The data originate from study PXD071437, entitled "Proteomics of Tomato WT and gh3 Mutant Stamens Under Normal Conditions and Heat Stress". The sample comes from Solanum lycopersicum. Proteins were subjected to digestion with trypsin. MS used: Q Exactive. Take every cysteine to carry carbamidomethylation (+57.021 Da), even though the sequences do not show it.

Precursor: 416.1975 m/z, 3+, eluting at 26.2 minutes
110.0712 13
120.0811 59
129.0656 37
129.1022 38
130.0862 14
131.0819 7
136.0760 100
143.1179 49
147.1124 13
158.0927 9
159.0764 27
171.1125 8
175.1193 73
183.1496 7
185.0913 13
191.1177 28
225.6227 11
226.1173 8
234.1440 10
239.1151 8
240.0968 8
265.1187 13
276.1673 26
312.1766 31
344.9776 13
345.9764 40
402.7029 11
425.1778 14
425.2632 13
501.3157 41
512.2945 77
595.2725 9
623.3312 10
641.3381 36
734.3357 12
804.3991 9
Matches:
#1 QQGEYESIHR, probability 50%
#2 QQGEYESLHR, probability 50%
I/L variants: identical fragment masses.
Peaks accounted for under the best match:
| m/z | ion |
|---|---|
| 110.0712 | imm H |
| 136.0760 | imm Y |
| 158.0927 | y1-17 |
| 175.1193 | y1 |
| 239.1151 | b2-18 |
| 240.0968 | b2-17 |
| 312.1766 | y2 |
| 402.7029 | y6(2+) |
| 425.1778 | b4-18 |
| 425.2632 | y3 |
| 512.2945 | y4 |
| 623.3312 | y5-18 |
| 641.3381 | y5 |
| 804.3991 | y6 |